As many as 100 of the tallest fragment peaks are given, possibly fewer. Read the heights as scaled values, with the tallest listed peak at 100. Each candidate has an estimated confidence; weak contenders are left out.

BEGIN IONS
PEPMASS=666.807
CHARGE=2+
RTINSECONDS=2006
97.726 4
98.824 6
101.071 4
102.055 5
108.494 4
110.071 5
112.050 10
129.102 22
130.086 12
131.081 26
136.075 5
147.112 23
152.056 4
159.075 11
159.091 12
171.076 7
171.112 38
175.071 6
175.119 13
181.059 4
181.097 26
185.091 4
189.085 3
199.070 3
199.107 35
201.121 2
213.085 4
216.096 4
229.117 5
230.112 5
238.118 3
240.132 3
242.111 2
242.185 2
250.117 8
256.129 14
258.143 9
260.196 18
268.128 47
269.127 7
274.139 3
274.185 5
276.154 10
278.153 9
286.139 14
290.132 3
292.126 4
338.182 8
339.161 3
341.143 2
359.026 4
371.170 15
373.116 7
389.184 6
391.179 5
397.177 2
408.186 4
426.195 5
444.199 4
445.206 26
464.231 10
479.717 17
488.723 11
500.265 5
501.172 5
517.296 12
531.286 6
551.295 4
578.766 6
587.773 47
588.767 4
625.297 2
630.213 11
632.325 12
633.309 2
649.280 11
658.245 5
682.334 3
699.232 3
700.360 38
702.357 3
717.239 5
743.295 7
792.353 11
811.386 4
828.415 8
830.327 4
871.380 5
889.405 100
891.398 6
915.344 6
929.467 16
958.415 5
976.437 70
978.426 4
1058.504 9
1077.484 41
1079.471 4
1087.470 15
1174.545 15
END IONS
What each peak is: y1 (147.112), y2 (260.196), y4 (517.296), y5 (632.325), y6 (792.353), y7 (889.405), y7++ (445.206), y8 (976.437), y8++ (488.723), y9 (1077.484), y10 (1174.545), y10++ (587.773), b2 (159.075), b3 (256.129), y1-H2O (129.102), y1-NH3 (130.086), y2-H2O (242.185), y4-NH3 (500.265), y8-H2O++ (479.717), y10-H2O++ (578.766), b3-H2O (238.118), b5-H2O (426.195), a2 (131.081), int. TS-H2O (171.076), int. PT-CO (171.112), int. PT-H2O (181.097), int. SP (185.091), int. TS (189.085), int. PT (199.107), int. PTS-H2O (268.128), int. PTS (286.139), int. PC[+57.0215]D (373.116), int. PC[+57.0215]DQ (501.172), int. PC[+57.0215]DQE (630.213), int. PTSPC[+57.0215]D (658.245), immonium Q (101.071), immonium E (102.055)
Possible identities: {"SAPTSPC[+57.0215]DQELK": "almost certain"}
Mods: carbamidomethylation on C7; Monoisotopic mass: 1331.6027 Da; Protein match: Protein kinase C epsilon type (Prkce, P16054); Location: 346-357; Precursor neutral mass: 1331.599 Da
Apparently also in the isolation window: SSVETQPAEEVR, 2+, precursor 666.33. Ions: b2 (175.071), y1 (175.119), b3 (274.139), y2 (274.185), y6 (700.360), y7 (828.415), y8 (929.467), y9 (1058.504)

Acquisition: Species sampled: Mus musculus. The proteins underwent trypsin digestion. These are HCD spectra acquired on Q Exactive Plus.